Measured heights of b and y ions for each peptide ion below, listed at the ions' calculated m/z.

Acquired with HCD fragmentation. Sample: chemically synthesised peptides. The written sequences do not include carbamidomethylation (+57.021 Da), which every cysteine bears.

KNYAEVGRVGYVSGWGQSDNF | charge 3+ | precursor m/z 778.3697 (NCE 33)
136.07, 439 <immonium Y>;
166.09, 999 <y1>;
243.15, 340 <b2>;
280.13, 708 <y2>;
395.16, 79 <y3>;
406.21, 216 <b3>;
459.74, 111 <b8++>;
477.25, 156 <b4>;
482.19, 105 <y4>;
509.28, 52 <b9++>;
537.79, 156 <b10++>;
606.29, 232 <b5>;
619.32, 494 <b11++>;
667.27, 37 <y6>;
668.85, 541 <b12++>;
705.36, 224 <b6>;
712.37, 280 <b13++>;
740.88, 752 <b14++>;
762.38, 50 <b7>;
833.92, 499 <b15++>;
862.43, 400 <b16++>;
918.48, 171 <b8>;
926.46, 301 <b17++>;
969.98, 47 <b18++>;
1017.55, 85 <b9>;
1027.49, 151 <b19++>;
1074.57, 88 <b10>;
1084.51, 80 <b20++>;
1237.63, 127 <b11>;
1336.70, 96 <b12>

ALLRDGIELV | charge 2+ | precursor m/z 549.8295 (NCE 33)
118.09, 147 <y1>;
185.13, 70 <b2>;
231.17, 204 <y2>;
434.75, 23 <b8++>;
454.31, 20 <b4>;
569.34, 46 <b5>;
626.36, 112 <b6>;
739.45, 217 <b7>;
801.45, 40 <y7>;
868.49, 999 <b8>;
914.53, 94 <y8>;
981.57, 138 <b9>

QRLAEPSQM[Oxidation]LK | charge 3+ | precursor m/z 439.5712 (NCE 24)
147.11, 172 <y1>;
235.15, 51 <b4++>;
260.20, 44 <y2>;
285.17, 35 <b2>;
299.67, 257 <b5++>;
348.20, 61 <b6++>;
360.19, 999 <y6++>;
398.25, 51 <b3>;
407.23, 43 <y3>;
469.29, 304 <b4>;
535.29, 270 <y4>;
598.33, 828 <b5>;
622.32, 236 <y5>;
719.38, 708 <y6>

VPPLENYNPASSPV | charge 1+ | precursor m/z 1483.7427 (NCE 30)
215.14, 146 <y2>;
536.31, 150 <b5>;
557.29, 528 <y6>;
650.35, 173 <b6>;
813.41, 433 <b7>;
927.46, 999 <b8>;
1095.55, 201 <b10>;
1269.61, 166 <b12>;
1384.67, 328 <y13>

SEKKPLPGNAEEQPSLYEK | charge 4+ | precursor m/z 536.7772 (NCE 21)
147.11, 20 <y1>;
217.08, 29 <b2>;
276.16, 24 <y2>;
276.66, 12 <y4++>;
342.21, 12 <b6++>;
345.18, 6 <b3>;
368.70, 708 <y6++>;
384.54, 36 <b11+++>;
427.55, 103 <b12+++>;
432.73, 14 <y7++>;
439.22, 84 <y3>;
470.24, 92 <b13+++>;
476.27, 49 <b9++>;
497.25, 11 <y8++>;
511.79, 248 <b10++>;
531.60, 59 <b15+++>;
552.30, 100 <y4>;
576.31, 629 <b11++>;
639.33, 106 <y5>;
640.83, 800 <b12++>;
683.41, 20 <b6>;
704.86, 474 <b13++>;
731.35, 8 <y13++>;
736.39, 999 <y6>;
787.89, 16 <y14++>;
796.90, 12 <b15++>;
864.45, 23 <y7>

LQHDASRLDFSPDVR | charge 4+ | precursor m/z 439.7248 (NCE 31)
175.12, 113 <y1>;
190.11, 3 <b3++>;
242.15, 82 <b2>;
243.64, 311 <y4++>;
247.62, 14 <b4++>;
274.19, 999 <y2>;
283.14, 5 <b5++>;
287.15, 14 <y5++>;
346.18, 85 <b9+++>;
379.21, 55 <b3>;
389.21, 239 <y3>;
404.71, 27 <b7++>;
461.25, 11 <b8++>;
486.27, 425 <y4>;
494.24, 22 <b4>;
505.58, 20 <y13+++>;
518.76, 585 <b9++>;
548.27, 8 <y14+++>;
565.27, 13 <b5>;
573.30, 39 <y5>;
592.30, 185 <b10++>;
596.31, 20 <y10++>;
631.83, 28 <y11++>;
635.81, 63 <b11++>;
652.30, 8 <b6>;
689.34, 56 <y12++>;
720.37, 17 <y6>;
791.39, 4 <b14++>;
808.41, 4 <b7>;
835.39, 5 <y7>;
1036.52, 33 <b9>;
1183.59, 3 <b10>

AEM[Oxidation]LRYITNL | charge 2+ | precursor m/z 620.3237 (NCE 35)
132.10, 346 <y1>;
201.09, 599 <b2>;
246.14, 589 <y2>;
309.16, 215 <b5++>;
347.19, 170 <y3>;
348.12, 288 <b3>;
390.69, 126 <b6++>;
497.75, 106 <b8++>;
617.31, 705 <b5>;
779.44, 350 <y6>;
780.37, 999 <b6>;
892.53, 296 <y7>;
893.45, 654 <b7>;
994.50, 631 <b8>;
1039.56, 211 <y8>;
1108.55, 288 <b9>

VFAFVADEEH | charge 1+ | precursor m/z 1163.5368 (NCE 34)
156.08, 695 <y1>;
247.14, 558 <b2>;
285.12, 162 <y2>;
318.18, 999 <b3>;
414.16, 122 <y3>;
465.25, 283 <b4>;
529.19, 223 <y4>;
564.32, 51 <b5>;
600.23, 312 <y5>;
635.36, 22 <b6>;
699.29, 98 <y6>;
750.38, 21 <b7>;
846.36, 56 <y7>;
879.42, 15 <b8>;
917.40, 39 <y8>;
1064.47, 20 <y9>

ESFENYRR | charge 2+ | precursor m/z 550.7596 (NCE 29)
175.12, 515 <y1>;
217.08, 105 <b2>;
304.67, 420 <y4++>;
331.22, 21 <y2>;
364.15, 18 <b3>;
369.19, 51 <y5++>;
442.72, 194 <y6++>;
486.24, 999 <y7++>;
493.19, 14 <b4>;
494.28, 19 <y3>;
608.33, 86 <y4>;
737.37, 63 <y5>;
884.44, 42 <y6>;
926.40, 316 <b7>

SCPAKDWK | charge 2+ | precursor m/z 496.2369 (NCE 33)
147.11, 235 <y1>;
248.07, 434 <b2>;
333.19, 479 <y2>;
345.12, 8 <b3>;
372.71, 216 <y6++>;
416.16, 19 <b4>;
448.22, 147 <y3>;
452.72, 58 <y7++>;
576.31, 111 <y4>;
647.35, 109 <y5>;
659.28, 129 <b6>;
744.40, 999 <y6>

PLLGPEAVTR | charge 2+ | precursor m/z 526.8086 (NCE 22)
175.12, 35 <y1>;
211.14, 864 <b2>;
324.23, 183 <b3>;
381.25, 108 <b4>;
478.28, 79 <y9++>;
672.37, 146 <y6>;
729.39, 319 <y7>;
842.47, 999 <y8>;
955.56, 49 <y9>